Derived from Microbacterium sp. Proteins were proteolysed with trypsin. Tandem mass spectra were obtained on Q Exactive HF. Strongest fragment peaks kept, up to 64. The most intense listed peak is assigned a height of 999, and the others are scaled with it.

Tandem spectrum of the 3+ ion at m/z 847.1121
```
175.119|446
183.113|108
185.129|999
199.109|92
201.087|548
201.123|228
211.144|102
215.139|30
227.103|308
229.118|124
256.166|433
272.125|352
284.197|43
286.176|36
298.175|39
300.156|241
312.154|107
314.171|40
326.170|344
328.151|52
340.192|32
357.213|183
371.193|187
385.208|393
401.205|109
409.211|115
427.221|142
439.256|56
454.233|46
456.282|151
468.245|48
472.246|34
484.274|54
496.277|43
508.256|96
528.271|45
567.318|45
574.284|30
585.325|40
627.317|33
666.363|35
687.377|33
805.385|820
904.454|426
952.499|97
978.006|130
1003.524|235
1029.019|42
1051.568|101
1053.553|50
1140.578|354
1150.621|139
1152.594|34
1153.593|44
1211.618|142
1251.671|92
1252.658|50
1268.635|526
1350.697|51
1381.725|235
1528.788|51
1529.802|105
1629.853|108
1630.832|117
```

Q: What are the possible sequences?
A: LAAEVTPEVTFLGAHVVPAEFADR
How sure: very high
Alternatives: none in contention

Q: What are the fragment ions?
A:
* 175.119 = y1
* 183.113 = VT-H2O internal
* 185.129 = b2
* 199.109 = TP internal
* 201.087 = AE internal
* 201.123 = VT internal
* 227.103 = PE internal
* 229.118 = EV internal
* 256.166 = b3
* 272.125 = AAE internal
* 298.175 = VTP internal
* 300.156 = AEV internal
* 326.170 = PEV internal
* 328.151 = TPE internal
* 357.213 = a4
* 371.193 = AAEV internal
* 385.208 = b4
* 401.205 = AEVT internal
* 427.221 = EVTP internal
* 456.282 = a5
* 484.274 = b5
* 508.256 = y4
* 567.318 = b6-H2O
* 574.284 = PEVTF internal
* 585.325 = b6
* 687.377 = PEVTFL internal
* 805.385 = y7
* 904.454 = y8
* 978.006 = y18²⁺
* 1003.524 = y9
* 1140.578 = y10
* 1211.618 = y11
* 1268.635 = y12
* 1381.725 = y13
* 1528.788 = y14
* 1629.853 = y15

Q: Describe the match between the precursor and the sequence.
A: Calc. m/z 847.1112, error +1.0 ppm.